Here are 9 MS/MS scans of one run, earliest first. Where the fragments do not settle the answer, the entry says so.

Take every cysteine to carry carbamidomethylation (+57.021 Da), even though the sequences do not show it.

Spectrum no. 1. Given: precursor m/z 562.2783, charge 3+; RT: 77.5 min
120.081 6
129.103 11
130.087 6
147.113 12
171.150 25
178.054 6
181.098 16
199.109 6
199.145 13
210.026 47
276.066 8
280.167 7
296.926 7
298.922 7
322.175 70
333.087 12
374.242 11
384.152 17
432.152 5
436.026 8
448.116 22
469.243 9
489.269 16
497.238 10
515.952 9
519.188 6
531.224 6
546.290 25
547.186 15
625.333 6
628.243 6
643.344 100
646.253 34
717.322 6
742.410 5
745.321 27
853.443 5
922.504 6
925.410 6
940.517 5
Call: VVDCGDVPTVPGN(+0.98)NIK
Match confidence: strong
Could also be: VVDCGDVPTVPGNN(+0.98)IK, very weak
Matched intensity: 77%
Marked peaks under the best match:
* 129.103 = y1-18
* 130.087 = y1-17
* 147.113 = y1
* 171.150 = a2
* 181.098 = PT-18 internal
* 199.109 = PT internal
* 199.145 = b2
* 276.066 = DC internal
* 322.175 = y6^2
* 333.087 = DCG internal
* 374.242 = y3
* 384.152 = PGN(+0.98)N internal
* 448.116 = DCGD internal
* 489.269 = y4
* 497.238 = PGN(+0.98)NI internal
* 531.224 = b5
* 546.290 = y5
* 628.243 = b6-18
* 643.344 = y6
* 646.253 = b6
* 717.322 = a7
* 742.410 = y7
* 745.321 = b7
* 922.504 = y9-18
* 925.410 = b9-18
* 940.517 = y9

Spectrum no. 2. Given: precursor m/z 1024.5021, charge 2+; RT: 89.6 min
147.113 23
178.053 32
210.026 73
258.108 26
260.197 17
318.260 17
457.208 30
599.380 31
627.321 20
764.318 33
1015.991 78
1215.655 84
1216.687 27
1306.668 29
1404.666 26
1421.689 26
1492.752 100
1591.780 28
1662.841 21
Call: GAEQAVADINAAGGINGEQIK with a sodium ion in place of a proton (+21.982 Da) (unlocalised)
Match confidence: weak
Marked peaks:
* 147.113 = y1
* 258.108 = b3
* 260.197 = y2
* 457.208 = b5
* 627.321 = b7
* 1015.991 = p-17^2
* 1306.668 = y13
* 1404.666 = y14-17
* 1421.689 = y14
* 1492.752 = y15
* 1591.780 = y16
* 1662.841 = y17

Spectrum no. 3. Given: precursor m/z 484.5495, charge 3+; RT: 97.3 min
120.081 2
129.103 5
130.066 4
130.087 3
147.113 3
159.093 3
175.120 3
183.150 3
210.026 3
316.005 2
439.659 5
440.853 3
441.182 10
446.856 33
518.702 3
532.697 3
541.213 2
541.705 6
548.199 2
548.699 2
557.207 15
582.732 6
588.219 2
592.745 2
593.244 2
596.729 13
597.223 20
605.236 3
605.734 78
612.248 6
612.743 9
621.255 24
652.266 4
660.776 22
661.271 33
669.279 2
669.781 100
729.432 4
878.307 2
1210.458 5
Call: LPGYVMYEWQK plus a calcium ion in place of two protons (+37.947 Da), site not determined
Match confidence: very weak
Marked peaks:
* 129.103 = y1-18
* 130.087 = y1-17
* 147.113 = y1
* 159.093 = imm W
* 183.150 = a2
* 446.856 = y10^3
* 592.745 = y8^2
* 593.244 = y8^2 iso1
* 612.248 = y9-18^2
* 612.743 = y9-17^2
* 621.255 = y9^2
* 660.776 = y10-18^2
* 661.271 = y10-17^2
* 669.781 = y10^2

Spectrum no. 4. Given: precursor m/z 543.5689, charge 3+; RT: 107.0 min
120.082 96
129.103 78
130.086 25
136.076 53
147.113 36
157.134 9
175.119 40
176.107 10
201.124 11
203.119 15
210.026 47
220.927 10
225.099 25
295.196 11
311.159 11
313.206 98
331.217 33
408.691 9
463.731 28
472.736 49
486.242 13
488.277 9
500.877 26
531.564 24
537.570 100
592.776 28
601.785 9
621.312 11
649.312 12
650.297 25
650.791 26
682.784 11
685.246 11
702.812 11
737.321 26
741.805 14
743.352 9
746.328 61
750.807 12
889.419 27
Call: not identified

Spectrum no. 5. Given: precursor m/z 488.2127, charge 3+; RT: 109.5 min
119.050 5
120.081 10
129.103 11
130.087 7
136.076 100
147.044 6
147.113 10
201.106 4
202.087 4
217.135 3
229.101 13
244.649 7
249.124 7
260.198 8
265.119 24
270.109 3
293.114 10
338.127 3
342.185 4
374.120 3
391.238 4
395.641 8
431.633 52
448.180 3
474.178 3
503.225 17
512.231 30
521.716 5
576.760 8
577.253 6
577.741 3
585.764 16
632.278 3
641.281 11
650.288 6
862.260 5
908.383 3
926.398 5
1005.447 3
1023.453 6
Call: YEFPGDDIPMIK with a calcium ion in place of two protons (+37.947 Da) (unlocalised)
Match confidence: strong
Marked peaks:
* 120.081 = imm F
* 129.103 = y1-18
* 130.087 = y1-17
* 136.076 = imm Y
* 147.113 = y1
* 201.106 = PM-28 internal
* 229.101 = PM internal
* 244.649 = y4^2
* 260.198 = y2
* 265.119 = a2
* 270.109 = PGD internal
* 293.114 = b2
* 342.185 = IPM internal
* 391.238 = y3
* 503.225 = y9-18^2
* 512.231 = y9^2
* 576.760 = y10-18^2
* 577.253 = y10-17^2
* 585.764 = y10^2
* 641.281 = y11-18^2
* 650.288 = y11^2
* 862.260 = b7
* 908.383 = y8-18
* 926.398 = y8
* 1005.447 = y9-18
* 1023.453 = y9

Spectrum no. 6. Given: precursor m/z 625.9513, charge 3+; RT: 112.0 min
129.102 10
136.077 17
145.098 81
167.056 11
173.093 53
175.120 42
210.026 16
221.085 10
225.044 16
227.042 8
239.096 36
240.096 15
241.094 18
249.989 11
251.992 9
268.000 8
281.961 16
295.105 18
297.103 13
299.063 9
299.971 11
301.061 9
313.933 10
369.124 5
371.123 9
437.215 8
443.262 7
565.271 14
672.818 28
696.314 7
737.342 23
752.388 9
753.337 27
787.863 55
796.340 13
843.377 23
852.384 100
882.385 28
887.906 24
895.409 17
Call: TAETELEVVEGMQFDR, carrying a sodium ion in place of a proton (+21.982 Da) at an undetermined site
Match confidence: strong
Marked peaks:
* 145.098 = a2
* 173.093 = b2
* 175.120 = y1
* 437.215 = y3
* 565.271 = y4
* 672.818 = y11^2
* 696.314 = y5
* 737.342 = y12^2
* 753.337 = y6
* 787.863 = y13^2
* 796.340 = b7
* 843.377 = y14-18^2
* 852.384 = y14^2
* 882.385 = y7
* 887.906 = y15^2
* 895.409 = b8

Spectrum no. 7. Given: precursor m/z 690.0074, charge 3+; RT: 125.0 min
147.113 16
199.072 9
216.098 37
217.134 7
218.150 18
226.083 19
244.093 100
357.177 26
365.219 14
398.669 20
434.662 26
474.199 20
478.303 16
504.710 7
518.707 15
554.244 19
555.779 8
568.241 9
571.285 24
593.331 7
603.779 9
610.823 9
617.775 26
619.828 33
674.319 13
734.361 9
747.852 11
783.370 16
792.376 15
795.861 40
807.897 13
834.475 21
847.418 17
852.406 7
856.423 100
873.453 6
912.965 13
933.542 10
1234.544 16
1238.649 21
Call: no confident match

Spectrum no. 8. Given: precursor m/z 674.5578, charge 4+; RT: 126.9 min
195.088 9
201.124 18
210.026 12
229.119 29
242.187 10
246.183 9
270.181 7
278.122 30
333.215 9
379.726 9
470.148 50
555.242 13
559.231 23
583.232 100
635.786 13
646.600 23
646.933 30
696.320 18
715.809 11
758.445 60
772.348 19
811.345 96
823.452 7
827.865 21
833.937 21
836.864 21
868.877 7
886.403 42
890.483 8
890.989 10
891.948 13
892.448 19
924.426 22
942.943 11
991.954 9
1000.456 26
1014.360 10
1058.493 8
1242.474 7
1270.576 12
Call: HGCDILDIVELCPDFDPSQISVK plus a calcium ion in place of two protons (+37.947 Da), site not determined
Match confidence: strong
Marked peaks:
* 195.088 = b2
* 201.124 = IS internal
* 229.119 = DI internal
* 246.183 = y2
* 333.215 = y3
* 379.726 = y7^2
* 470.148 = b4
* 583.232 = b5
* 635.786 = y11^2
* 696.320 = b6
* 715.809 = y12^2
* 758.445 = y7
* 772.348 = y13^2
* 811.345 = b7
* 827.865 = y14-18^2
* 836.864 = y14^2
* 886.403 = y15^2
* 924.426 = b8
* 942.943 = y16^2
* 991.954 = y17-17^2
* 1000.456 = y17^2
* 1270.576 = y11

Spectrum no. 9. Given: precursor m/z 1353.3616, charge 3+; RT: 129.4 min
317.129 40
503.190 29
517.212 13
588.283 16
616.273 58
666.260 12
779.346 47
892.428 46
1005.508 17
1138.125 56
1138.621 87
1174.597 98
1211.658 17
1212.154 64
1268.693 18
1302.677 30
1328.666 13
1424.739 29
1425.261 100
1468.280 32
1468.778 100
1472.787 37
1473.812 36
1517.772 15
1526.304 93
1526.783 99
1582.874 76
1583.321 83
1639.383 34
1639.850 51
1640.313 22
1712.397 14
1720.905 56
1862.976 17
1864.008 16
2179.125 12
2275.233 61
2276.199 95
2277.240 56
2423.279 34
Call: LADCGVYLLDSPTDIFPTTLN(+0.98)YLGLKPQSTELGDLSK via the M+2 peak
Match confidence: moderate
Could also be: LADCGVYLLDSPTDIFPTTLNYLGLKPQSTELGDLSK via the M+3 peak, very weak
Marked peaks under the best match:
* 317.129 = CGV internal
* 517.212 = b5
* 588.283 = a6
* 616.273 = b6
* 779.346 = b7
* 892.428 = b8
* 1005.508 = b9
* 1138.621 = y21^2
* 1174.597 = y11
* 1212.154 = y22^2
* 1268.693 = y23^2
* 1302.677 = y12
* 1425.261 = y26^2
* 1468.778 = y27^2
* 1472.787 = y14
* 1517.772 = y28-17^2
* 1526.304 = y28^2
* 1639.383 = y30^2
* 1639.850 = b30-17^2
* 1712.397 = y31-17^2
* 1720.905 = y31^2
* 1864.008 = y17
* 2179.125 = y20
* 2276.199 = y21
* 2423.279 = y22

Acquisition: Proteins were digested with trypsin. Analysis was carried out on Q Exactive.